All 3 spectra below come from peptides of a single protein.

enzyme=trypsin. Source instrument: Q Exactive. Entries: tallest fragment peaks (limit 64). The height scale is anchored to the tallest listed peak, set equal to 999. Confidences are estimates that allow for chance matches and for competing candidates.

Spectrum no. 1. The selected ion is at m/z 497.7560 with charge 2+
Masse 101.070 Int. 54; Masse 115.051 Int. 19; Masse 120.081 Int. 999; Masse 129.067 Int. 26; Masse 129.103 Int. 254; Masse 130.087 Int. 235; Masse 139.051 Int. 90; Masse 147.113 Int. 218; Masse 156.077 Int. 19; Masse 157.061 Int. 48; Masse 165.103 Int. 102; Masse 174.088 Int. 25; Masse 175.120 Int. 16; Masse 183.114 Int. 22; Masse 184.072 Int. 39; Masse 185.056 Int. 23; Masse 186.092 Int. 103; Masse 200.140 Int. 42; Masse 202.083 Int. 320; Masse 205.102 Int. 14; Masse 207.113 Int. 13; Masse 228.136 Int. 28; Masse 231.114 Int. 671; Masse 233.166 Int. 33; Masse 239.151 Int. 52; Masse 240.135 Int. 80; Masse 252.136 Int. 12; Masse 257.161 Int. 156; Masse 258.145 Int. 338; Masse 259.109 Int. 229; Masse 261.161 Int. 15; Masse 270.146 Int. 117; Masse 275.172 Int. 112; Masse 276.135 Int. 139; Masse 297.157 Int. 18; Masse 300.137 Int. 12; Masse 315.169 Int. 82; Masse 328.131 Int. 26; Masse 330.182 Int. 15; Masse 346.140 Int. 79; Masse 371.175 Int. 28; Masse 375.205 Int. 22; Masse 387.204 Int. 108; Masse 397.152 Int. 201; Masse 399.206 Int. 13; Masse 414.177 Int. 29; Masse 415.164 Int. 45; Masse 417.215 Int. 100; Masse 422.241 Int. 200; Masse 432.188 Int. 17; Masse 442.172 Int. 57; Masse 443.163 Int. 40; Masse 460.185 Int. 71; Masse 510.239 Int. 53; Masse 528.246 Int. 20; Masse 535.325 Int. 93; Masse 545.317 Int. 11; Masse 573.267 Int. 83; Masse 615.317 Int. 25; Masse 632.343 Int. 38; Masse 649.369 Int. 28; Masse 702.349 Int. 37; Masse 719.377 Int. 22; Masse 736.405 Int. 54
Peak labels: Q immonium 101.07; F immonium 120.08; y1-H2O 129.10; y1-NH3 130.09; y1 147.11; internal SN-CO 174.09; internal SN-H2O 184.07; internal NL-CO 200.14; internal SN 202.08; internal NL 228.14; a2 231.11; internal LF-CO 233.17; y2-H2O 257.16; y2-NH3 258.15; b2 259.11; internal LF 261.16; y2 275.17; internal FQ 276.14; internal SNL-H2O 297.16; internal SNL 315.17; b3-H2O 328.13; b3 346.14; internal NLF 375.21; y3 422.24; a4 432.19; b4-H2O 442.17; b4 460.19; y4 535.33; b5 573.27; y5-NH3 632.34; y5 649.37; y6-NH3 719.38; y6 736.41
Best match: [Gln->pyro-Glu]-QFSNLFQK
Reliability: secure, 99%

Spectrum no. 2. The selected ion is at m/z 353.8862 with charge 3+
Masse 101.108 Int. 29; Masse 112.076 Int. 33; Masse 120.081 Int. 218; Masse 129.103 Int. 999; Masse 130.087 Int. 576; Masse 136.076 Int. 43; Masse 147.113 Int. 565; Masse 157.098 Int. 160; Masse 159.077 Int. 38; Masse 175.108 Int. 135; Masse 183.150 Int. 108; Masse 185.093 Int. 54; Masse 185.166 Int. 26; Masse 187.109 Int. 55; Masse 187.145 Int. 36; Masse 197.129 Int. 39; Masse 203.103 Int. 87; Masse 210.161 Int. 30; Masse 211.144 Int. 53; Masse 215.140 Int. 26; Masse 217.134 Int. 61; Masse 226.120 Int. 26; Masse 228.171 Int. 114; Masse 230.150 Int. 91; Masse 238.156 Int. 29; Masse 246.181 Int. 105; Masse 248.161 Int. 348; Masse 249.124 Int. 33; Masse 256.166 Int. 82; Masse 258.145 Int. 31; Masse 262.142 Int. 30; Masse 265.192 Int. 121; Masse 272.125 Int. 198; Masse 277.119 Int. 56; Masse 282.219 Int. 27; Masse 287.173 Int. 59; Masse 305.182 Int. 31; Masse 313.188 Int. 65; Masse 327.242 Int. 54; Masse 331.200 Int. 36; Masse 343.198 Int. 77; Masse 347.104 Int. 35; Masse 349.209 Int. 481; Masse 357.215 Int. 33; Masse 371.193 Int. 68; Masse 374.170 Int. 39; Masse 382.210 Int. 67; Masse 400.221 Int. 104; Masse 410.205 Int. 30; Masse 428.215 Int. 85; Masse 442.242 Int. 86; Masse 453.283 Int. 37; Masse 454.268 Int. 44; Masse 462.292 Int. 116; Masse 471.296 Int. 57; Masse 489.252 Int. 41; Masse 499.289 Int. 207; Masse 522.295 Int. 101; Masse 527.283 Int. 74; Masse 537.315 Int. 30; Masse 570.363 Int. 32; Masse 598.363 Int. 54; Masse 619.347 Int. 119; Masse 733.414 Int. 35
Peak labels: K immonium 101.11; y1-H2O 129.10; y1-NH3 130.09; y1 147.11; internal VG 157.10; y3++ 175.11; internal TT-H2O 185.09; internal IT-CO 187.15; internal IT-H2O 197.13; internal TT 203.10; b2-H2O 210.16; b2-NH3 211.14; internal IT 215.14; b2 228.17; y2-H2O 230.15; y2 248.16; internal VGD 272.13; b3 327.24; y3-H2O 331.20; y3 349.21; internal VGDV 371.19; internal KVGD 400.22; y4 462.29; a5 471.30; b5 499.29; a6 570.36; b6 598.36; y7 733.41
Best match: VKVGDVITTK
Reliability: secure, 99%

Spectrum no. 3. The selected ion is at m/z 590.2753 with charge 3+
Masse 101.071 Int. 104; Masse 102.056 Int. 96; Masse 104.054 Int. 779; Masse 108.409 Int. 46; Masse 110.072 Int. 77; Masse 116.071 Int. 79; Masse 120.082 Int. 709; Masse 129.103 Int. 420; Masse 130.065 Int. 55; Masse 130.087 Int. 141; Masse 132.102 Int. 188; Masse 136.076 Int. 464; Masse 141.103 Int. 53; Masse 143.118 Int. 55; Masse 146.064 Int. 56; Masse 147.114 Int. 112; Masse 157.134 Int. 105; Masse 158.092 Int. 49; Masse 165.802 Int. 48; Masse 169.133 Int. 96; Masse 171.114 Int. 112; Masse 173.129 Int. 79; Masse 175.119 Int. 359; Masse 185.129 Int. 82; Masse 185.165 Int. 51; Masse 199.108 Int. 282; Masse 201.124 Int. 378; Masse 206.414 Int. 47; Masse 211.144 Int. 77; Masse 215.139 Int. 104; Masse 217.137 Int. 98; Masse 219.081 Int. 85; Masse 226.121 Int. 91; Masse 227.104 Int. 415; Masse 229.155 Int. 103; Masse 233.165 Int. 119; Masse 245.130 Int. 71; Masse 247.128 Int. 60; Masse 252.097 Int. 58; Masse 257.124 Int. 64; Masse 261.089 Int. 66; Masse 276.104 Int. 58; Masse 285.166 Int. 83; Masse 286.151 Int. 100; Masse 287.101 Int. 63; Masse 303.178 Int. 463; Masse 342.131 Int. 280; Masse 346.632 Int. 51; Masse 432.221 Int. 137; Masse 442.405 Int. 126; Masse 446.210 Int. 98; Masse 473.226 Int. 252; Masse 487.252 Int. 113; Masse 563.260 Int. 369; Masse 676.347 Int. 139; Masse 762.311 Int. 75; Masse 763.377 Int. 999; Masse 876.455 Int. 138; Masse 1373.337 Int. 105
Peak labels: Q immonium 101.07; E immonium 102.06; M immonium 104.05; y1-NH3 158.09; y1 175.12; b2 219.08; b3 276.10; y2-H2O 285.17; y2-NH3 286.15; internal GDN 287.10; y2 303.18; y3 432.22; internal NMLS 446.21; y4 563.26; y5 676.35; b8 762.31; y6 763.38; y7 876.46
Best match: MSGVTGDNMLSLMEQR
Reliability: secure, 99%

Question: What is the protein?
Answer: Small ribosomal subunit protein uS4 (rpsD, A0AA87NLE2, Treponema medium).

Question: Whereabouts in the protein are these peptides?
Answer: QFSNLFQK (70-77), MSGVTGDNMLSLMEQR (81-96), VKVGDVITTK (136-145).

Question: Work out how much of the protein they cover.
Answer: 34 of 204 residues covered (17%).